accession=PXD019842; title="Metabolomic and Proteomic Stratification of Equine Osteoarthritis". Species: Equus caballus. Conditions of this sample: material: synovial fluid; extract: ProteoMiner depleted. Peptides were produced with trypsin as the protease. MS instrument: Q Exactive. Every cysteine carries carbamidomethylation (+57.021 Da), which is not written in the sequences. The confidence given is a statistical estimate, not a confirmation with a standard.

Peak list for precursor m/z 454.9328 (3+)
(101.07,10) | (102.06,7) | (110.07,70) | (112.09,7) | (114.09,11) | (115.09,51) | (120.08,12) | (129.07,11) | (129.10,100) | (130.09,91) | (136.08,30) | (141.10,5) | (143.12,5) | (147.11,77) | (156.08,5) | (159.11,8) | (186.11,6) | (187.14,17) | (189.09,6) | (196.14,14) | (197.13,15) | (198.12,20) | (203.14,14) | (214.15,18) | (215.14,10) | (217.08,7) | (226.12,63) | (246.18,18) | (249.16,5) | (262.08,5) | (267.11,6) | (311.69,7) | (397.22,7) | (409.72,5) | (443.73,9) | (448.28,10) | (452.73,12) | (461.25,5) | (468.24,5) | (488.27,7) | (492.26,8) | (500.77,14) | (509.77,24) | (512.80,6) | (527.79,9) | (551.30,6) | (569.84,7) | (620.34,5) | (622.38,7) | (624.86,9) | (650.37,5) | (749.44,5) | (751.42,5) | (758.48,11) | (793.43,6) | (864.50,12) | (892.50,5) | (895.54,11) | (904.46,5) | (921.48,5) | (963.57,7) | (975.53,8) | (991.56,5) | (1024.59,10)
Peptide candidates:
1. PQIEHGRLSVVK 99%
PTMs: none; Chemical formula: C60H103N19O17; Monoisotopic mass: 1361.7779 Da; Precursor mass error: -1.0 ppm; Backbone bonds with an ion: 8 of 11; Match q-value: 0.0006; Source protein: Complement component 4 binding protein alpha (C4BPA, A0A3Q2HVB6); Measured neutral mass: 1361.777 Da; Residues the ladder does not order: P1-Q2, G6-R7, L8-S9
Fragment matches:
(101.07,10) "imm(Q)" | (102.06,7) "imm(E)" | (110.07,70) "imm(H)" | (112.09,7) "imm(R-NH3)" | (114.09,11) "?" | (115.09,51) "?" | (120.08,12) "?" | (129.07,11) "?" | (129.10,100) "y1-H2O" | (130.09,91) "y1-NH3" | (136.08,30) "?" | (141.10,5) "?" | (143.12,5) "?" | (147.11,77) "y1" | (156.08,5) "?" | (159.11,8) "?" | (186.11,6) "?" | (187.14,17) "?" | (189.09,6) "?" | (196.14,14) "?" | (197.13,15) "?" | (198.12,20) "a2" | (203.14,14) "?" | (214.15,18) "?" | (215.14,10) "?" | (217.08,7) "?" | (226.12,63) "b2" | (246.18,18) "y2" | (249.16,5) "?" | (262.08,5) "?" | (267.11,6) "int(EH)" | (311.69,7) "?" | (397.22,7) "?" | (409.72,5) "b7 2+" | (443.73,9) "?" | (448.28,10) "y8 2+" | (452.73,12) "?" | (461.25,5) "?" | (468.24,5) "b4" | (488.27,7) "?" | (492.26,8) "?" | (500.77,14) "b9-H2O 2+" | (509.77,24) "b9 2+" | (512.80,6) "y9 2+" | (527.79,9) "?" | (551.30,6) "?" | (569.84,7) "?" | (620.34,5) "?" | (622.38,7) "?" | (624.86,9) "y11-NH3 2+" | (650.37,5) "?" | (749.44,5) "?" | (751.42,5) "?" | (758.48,11) "y7" | (793.43,6) "?" | (864.50,12) "?" | (892.50,5) "?" | (895.54,11) "y8" | (904.46,5) "?" | (921.48,5) "?" | (963.57,7) "?" | (975.53,8) "?" | (991.56,5) "?" | (1024.59,10) "y9"